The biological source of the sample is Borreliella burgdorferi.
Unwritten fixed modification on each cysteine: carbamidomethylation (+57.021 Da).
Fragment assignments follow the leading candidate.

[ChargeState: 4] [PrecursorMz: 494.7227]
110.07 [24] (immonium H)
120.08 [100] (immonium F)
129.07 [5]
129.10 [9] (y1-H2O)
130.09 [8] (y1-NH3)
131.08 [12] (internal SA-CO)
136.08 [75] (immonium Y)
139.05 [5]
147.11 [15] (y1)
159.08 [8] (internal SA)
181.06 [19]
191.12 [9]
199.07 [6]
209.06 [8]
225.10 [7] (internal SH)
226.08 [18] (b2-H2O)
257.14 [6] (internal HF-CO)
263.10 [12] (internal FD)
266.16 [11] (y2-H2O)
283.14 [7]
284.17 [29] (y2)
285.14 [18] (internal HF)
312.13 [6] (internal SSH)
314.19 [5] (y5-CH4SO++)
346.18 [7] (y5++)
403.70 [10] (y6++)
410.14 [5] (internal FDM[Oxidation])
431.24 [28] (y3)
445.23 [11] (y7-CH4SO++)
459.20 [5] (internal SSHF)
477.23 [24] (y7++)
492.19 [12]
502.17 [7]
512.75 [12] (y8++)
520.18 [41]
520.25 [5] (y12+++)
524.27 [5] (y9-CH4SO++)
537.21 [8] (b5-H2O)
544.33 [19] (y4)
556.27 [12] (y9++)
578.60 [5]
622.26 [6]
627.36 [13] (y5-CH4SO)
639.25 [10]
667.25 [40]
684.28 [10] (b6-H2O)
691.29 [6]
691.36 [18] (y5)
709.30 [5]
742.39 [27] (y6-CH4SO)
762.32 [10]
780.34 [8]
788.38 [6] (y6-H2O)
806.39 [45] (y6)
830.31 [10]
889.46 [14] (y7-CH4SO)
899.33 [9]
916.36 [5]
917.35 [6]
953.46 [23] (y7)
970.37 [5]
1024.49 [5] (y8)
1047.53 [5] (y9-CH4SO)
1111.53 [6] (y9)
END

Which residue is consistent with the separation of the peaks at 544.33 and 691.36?
Spacing 147.03 -> methionine (M) with oxidation, residue mass 147.04.

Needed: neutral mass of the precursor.
1974.862 Da, the result of (m/z minus 1.00728) times 4.

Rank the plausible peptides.
1. ENSSHFYSAFDM[Oxidation]IFHK (confidence 99%)